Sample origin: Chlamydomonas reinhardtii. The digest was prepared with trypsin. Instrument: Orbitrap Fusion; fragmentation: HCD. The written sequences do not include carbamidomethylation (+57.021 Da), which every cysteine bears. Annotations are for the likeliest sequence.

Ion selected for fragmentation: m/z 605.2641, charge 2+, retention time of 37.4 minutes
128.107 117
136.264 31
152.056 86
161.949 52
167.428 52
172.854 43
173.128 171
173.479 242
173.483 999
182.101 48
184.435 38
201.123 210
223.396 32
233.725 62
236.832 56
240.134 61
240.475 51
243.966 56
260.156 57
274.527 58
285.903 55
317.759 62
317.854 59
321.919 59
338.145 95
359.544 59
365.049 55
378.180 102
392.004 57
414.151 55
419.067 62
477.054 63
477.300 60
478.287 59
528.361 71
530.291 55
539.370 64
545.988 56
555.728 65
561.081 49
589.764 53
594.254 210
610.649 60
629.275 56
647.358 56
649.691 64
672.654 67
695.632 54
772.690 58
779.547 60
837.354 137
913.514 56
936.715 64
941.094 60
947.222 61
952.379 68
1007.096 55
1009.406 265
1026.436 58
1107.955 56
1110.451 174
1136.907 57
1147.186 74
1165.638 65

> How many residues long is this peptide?
Residues: 11.

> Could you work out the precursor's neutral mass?
Using (m/z − 1.00728) × 2, the mass is 1208.514 Da.

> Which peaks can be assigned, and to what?
1009.406,y9+
594.254,y5+
201.123,b2+
1110.451,y10+
173.128,a2+
837.354,y7+
378.180,y3+
952.379,y8+
555.728,y10++
240.134,b3-H2O+

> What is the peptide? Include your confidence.
VTGDGWSECAK
Reliability: 0.99
Could also be: none close

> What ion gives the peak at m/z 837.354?
The signal at m/z 837.354 corresponds to y7+, namely the last 7 residues (GWSECAK), charge 1+.